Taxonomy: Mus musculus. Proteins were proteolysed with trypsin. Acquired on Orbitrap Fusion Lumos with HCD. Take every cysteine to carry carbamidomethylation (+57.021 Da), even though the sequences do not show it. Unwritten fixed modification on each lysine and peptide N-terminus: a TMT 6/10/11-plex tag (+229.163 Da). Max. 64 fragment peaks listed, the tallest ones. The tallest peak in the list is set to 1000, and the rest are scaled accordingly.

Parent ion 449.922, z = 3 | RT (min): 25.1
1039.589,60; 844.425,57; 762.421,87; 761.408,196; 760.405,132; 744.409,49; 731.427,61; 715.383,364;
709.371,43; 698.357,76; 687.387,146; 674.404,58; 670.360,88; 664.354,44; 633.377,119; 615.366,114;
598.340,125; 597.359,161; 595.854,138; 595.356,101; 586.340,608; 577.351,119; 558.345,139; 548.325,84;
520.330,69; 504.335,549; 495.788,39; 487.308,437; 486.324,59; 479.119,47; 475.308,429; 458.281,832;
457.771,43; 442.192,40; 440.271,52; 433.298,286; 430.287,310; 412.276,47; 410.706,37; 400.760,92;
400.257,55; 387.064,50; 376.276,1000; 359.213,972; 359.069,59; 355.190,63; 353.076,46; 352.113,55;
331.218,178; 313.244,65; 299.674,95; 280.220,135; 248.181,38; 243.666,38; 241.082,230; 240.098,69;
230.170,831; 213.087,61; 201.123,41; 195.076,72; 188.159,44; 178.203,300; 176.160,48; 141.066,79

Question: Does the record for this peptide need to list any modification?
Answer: No, none.

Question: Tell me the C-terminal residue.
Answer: K (lysine).

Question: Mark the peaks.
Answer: 376.276: y(1)+ +K, 504.335: y(2)+ +Q, 633.377: y(3)+ +E, 762.421: y(4)+ +E, 359.213: b(1)+ +E, 458.281: b(2)+ +V, 586.340: b(3)+ +Q, 715.383: b(4)+ +E, 844.425: b(5)+ +E, 486.324: y(2)-H2O+, 487.308: y(2)-NH3+, 615.366: y(3)-H2O+, 744.409: y(4)-H2O+, 440.271: b(2)-H2O+, 698.357: b(4)-NH3+, 331.218: a(1)+, 430.287: a(2)+, 558.345: a(3)+, 687.387: a(4)+, 230.170: cleaved tag

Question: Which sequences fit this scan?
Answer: EVQEEQK (confidence 99%)

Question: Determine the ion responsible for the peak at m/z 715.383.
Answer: m/z 715.383 is assigned as b(4)+, that is, the first 4 residues (EVQE), charge 1+.

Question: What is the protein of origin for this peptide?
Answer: NAD(P)H dehydrogenase [quinone] 1 (Nqo1, Q64669), residues 242 to 248.

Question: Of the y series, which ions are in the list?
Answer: y1, y2, y3 and y4.